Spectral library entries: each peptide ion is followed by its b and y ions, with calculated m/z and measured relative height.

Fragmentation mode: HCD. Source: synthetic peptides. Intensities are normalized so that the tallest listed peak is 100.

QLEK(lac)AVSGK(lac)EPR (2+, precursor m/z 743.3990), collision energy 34
175.119	14	y1
242.150	18	b2
272.172	48	y2
371.193	21	b3
401.214	9	y3
571.309	2	b4
601.330	4	y4
622.828	3	y10++
642.346	4	b5
658.352	31	y5
745.384	100	y6
844.452	78	y7
915.489	96	y8
1115.605	49	y9
1244.648	64	y10
1357.732	5	y11

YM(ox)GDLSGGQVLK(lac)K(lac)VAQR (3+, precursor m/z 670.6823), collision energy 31
175.119	63	y1
237.145	1	y4++
303.178	36	y2
311.106	9	b2
337.203	7	y5++
368.127	1	b3
374.215	88	y3
437.261	19	y6++
473.283	87	y4
483.154	11	b4
493.803	11	y7++
543.338	3	y8++
596.238	11	b5
607.367	1	y9++
673.399	100	y5
683.271	12	b6
740.292	17	b7
769.382	3	b13++
797.313	13	b8
850.471	2	y15++
854.435	2	b15++
873.515	86	y6
925.372	37	b9
986.599	91	y7
1024.440	23	b10
1085.668	22	y8
1137.525	23	b11
1213.726	1	y9
1327.769	1	y11
1337.641	13	b12
1414.801	1	y12
1537.757	1	b13

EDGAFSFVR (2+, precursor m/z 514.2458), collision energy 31
175.119	46	y1
245.077	12	b2
254.648	1	y4++
274.187	12	y2
302.098	11	b3
328.182	10	y5++
373.135	2	b4
421.256	26	y3
508.288	98	y4
655.356	100	y5
726.393	13	y6
783.415	42	y7
898.442	11	y8

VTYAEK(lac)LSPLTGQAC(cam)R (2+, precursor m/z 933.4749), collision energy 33
175.119	100	y1
201.123	18	b2
364.187	30	b3
564.266	43	b5

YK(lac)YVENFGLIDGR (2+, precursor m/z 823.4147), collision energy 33
175.119	21	y1
232.140	57	y2
347.167	24	y3
364.187	77	b2
446.238	1	y8++
460.251	7	y4
527.250	30	b3
573.336	6	y5
630.357	25	y6
777.425	14	y7
891.468	32	y8
1020.511	53	y9
1119.579	60	y10
1282.643	100	y11
1482.759	2	y12

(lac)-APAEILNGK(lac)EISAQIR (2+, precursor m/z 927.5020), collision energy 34
175.119	100	y1
288.203	17	y2
312.155	43	b3
441.198	26	b4
574.331	16	y5
1073.595	14	y9
1187.638	19	y10
1300.722	13	y11
1438.742	24	b13
1679.885	14	b15